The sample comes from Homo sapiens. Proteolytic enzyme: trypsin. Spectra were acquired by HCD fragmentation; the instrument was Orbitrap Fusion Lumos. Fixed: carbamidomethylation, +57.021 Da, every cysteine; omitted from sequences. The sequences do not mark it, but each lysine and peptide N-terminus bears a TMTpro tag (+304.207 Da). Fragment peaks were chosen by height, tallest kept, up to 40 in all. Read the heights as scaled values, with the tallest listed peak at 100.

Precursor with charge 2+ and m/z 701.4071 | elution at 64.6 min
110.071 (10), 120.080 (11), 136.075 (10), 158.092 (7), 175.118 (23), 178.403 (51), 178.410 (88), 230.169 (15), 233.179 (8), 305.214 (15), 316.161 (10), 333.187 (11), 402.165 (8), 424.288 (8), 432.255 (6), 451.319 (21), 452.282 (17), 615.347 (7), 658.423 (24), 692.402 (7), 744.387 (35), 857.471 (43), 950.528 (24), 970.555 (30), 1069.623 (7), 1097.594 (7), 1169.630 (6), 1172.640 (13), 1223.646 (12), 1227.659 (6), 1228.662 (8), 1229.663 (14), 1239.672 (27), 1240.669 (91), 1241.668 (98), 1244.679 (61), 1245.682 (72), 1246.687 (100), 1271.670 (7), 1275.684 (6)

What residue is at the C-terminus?
R = arginine.

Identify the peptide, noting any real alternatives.
1. FYELLVTGR	99%

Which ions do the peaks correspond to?
857.47  b4
744.39  b3
970.56  b5
658.42  y6
950.53  y8
175.12  y1
452.28  b1
305.21  intact tag
120.08  immonium F
333.19  y3
136.08  immonium Y
316.16  y3-NH3
424.29  a1
158.09  y1-NH3
615.35  b2
692.40  precursor-H2O++
1069.62  b6
432.26  y4

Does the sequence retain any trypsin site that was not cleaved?
No site was missed.